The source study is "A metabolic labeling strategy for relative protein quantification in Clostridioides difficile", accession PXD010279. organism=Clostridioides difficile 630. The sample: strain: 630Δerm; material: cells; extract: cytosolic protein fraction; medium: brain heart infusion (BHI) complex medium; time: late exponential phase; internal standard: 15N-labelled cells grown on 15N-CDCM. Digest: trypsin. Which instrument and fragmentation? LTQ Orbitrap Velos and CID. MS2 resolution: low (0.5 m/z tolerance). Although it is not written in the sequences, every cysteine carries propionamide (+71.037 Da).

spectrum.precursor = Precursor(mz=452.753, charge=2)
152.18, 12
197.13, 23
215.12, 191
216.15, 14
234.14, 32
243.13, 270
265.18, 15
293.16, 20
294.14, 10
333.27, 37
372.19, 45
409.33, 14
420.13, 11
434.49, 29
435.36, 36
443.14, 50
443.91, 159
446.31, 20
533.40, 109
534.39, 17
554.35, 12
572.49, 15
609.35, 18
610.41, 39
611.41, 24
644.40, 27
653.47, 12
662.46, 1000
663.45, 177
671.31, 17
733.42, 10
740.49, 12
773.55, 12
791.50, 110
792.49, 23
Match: LEESIVSK - secure
Molecular formula: C39H69N9O15; Monoisotopic mass: 903.4913 Da; Explained intensity: 84%; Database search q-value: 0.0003; Protein's organism: Clostridioides difficile
Peaks accounted for:
152.18, 12 unassigned
197.13, 23 unassigned
215.12, 191 a2
216.15, 14 unassigned
234.14, 32 y2
243.13, 270 b2
265.18, 15 unassigned
293.16, 20 unassigned
294.14, 10 unassigned
333.27, 37 y3
372.19, 45 b3
409.33, 14 unassigned
420.13, 11 unassigned
434.49, 29 unassigned
435.36, 36 unassigned
443.14, 50 unassigned
443.91, 159 parent-H2O²⁺
446.31, 20 unassigned
533.40, 109 y5
534.39, 17 y5 13C
554.35, 12 unassigned
572.49, 15 unassigned
609.35, 18 unassigned
610.41, 39 unassigned
611.41, 24 unassigned
644.40, 27 y6-H2O
653.47, 12 unassigned
662.46, 1000 y6
663.45, 177 y6 13C
671.31, 17 unassigned
733.42, 10 unassigned
740.49, 12 unassigned
773.55, 12 unassigned
791.50, 110 y7
792.49, 23 y7 13C